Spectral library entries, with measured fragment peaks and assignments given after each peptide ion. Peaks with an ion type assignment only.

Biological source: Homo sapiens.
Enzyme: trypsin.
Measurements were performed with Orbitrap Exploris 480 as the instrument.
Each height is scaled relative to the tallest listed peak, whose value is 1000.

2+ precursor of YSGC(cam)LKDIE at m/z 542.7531
136.076/1000 Imm-Y
223.107/259 a2
148.060/184 y1
921.433/120 y8
824.362/101 b7
504.266/100 y4
834.401/97 y7
251.103/95 b2
130.050/75 y1-H2O
305.092/64 int. SGC(cam)
242.185/50 int. LK
617.352/49 y5
201.123/46 int. DI-CO
218.059/39 int. GC(cam)
331.143/38 int. GC(cam)L
133.043/35 Imm-C(cam)
517.241/34 int. C(cam)LKD
357.214/31 int. LKD
418.176/29 int. SGC(cam)L
806.358/25 b7-H2O
261.145/25 y2
937.450/23 b8
244.130/23 int. KD
233.092/23 b2-H2O
777.387/21 y6
290.114/21 b3-H2O
229.118/19 int. DI
468.158/18 b4
412.685/17 b7++
Match confidence: 99%